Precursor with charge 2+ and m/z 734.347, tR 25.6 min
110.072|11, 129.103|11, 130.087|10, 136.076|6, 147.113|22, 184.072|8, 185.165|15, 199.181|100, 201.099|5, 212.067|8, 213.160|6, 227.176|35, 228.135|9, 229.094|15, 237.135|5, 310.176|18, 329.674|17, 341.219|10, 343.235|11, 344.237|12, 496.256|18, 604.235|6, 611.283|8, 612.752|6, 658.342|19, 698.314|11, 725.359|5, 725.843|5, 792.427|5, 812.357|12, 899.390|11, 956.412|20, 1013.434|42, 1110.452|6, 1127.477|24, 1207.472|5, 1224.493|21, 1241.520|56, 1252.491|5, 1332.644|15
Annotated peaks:
129.103 y1-H2O
130.087 y1-NH3
136.076 Imm-Y
147.113 y1
199.181 a2
201.099 int NN-CO
227.176 b2
228.135 int IN
229.094 int NN
310.176 y2
341.219 b3
496.256 y3
611.283 y4
612.752 y11-NH3++
698.314 y5
812.357 y6
899.390 y7
956.412 y8
1013.434 y9
1110.452 y10-NH3
1127.477 y10
1224.493 y11-NH3
1241.520 y11
Ranked matches:
  IINNGGSNSDWYK: secure
Intensity explained: 75% | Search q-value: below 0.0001 | Protein match: Uncharacterized protein (GPY51_03190, A0A6L9JNA3) | Location: 85-97 | Taxon: Photorhabdus laumondii | Measured neutral mass: 1466.679 Da

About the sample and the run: Taxonomy: Photorhabdus laumondii. The digest was prepared with trypsin. MS used: Q Exactive.